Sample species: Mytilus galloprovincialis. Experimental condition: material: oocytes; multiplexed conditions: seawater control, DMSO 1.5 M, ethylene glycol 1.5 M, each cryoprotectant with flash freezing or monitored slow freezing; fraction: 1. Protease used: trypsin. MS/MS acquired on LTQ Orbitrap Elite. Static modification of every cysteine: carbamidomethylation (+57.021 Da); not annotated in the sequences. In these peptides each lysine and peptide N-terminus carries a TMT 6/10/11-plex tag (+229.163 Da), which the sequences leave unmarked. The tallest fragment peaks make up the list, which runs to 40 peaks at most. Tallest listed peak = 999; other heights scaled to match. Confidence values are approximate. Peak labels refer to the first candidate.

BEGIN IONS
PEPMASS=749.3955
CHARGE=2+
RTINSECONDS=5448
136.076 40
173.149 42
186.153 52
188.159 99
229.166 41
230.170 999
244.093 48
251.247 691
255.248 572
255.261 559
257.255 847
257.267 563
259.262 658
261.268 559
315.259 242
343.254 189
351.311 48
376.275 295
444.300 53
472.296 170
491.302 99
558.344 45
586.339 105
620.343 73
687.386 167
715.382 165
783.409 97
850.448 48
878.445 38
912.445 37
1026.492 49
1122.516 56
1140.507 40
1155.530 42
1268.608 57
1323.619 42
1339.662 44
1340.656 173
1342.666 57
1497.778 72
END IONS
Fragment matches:
y1	376.275
y2	491.302
y3	620.343
y4	783.409
y5	912.445
y6	1026.492
y7	1155.530
b1	343.254
b2	472.296
b3	586.339
b4	715.382
b5	878.445
b7	1122.516
a1	315.259
a2	444.300
a3	558.344
a4	687.386
a5	850.448
precursor	1497.778
imm. Y	136.076
tag ion	230.170
Likeliest peptide: IENEYEDK
Posterior probability: 0.99
Chemical formula: C60[13C]8H106N12[15N]2O23
Calculated monoisotopic mass: 1496.7764 Da
Mass error: +0.0 ppm
Matched intensity: 37%
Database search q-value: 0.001
Taxon: Mytilus galloprovincialis
Observed mass: 1496.776 Da
Order taken from the database: none